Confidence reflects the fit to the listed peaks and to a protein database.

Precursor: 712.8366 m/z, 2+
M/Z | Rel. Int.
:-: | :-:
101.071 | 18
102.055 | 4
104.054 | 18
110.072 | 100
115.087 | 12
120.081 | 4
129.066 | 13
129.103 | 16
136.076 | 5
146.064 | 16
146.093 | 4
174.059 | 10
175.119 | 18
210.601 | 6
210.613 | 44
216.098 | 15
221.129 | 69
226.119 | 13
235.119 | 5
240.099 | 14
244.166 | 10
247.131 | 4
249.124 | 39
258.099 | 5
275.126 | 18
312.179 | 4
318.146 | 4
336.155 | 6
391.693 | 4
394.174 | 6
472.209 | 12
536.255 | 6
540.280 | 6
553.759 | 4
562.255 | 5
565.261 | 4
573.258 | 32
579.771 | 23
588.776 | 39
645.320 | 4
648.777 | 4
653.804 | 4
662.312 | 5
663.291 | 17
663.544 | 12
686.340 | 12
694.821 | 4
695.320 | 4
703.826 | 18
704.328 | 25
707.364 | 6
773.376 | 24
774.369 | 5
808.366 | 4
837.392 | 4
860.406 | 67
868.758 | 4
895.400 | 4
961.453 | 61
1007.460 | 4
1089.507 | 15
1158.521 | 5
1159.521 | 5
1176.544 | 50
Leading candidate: TFSQTSSLTC[Carbamidomethyl]HR
Match confidence: 0.99
Competing matches: n/a
Mods: carbamidomethylation on C10; Calculated monoisotopic mass: 1423.6514 Da; Backbone bonds with an ion: 11 of 11
Fragment assignments: 101.071 (immonium Q), 110.072 (immonium H), 120.081 (immonium F), 175.119 (y1), 216.098 (internal SQ), 221.129 (a2), 249.124 (b2), 312.179 (y2), 318.146 (b3-H2O), 336.155 (b3), 472.209 (y3), 536.255 (y9-H2O++), 565.261 (b5), 573.258 (y4), 579.771 (y10-H2O++), 588.776 (y10++), 662.312 (y11++), 686.340 (y5), 703.826 (precursor-H2O++), 704.328 (precursor-H2O++ isotope), 773.376 (y6), 860.406 (y7), 961.453 (y8), 1089.507 (y9), 1159.521 (y10-NH3), 1176.544 (y10)

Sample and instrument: The sample was prepared from Homo sapiens. Sample details: strain: U2OS; material: cells; method: Q Exactive HF; fraction: F5. Proteins were proteolysed with trypsin. Fragmentation mode: HCD.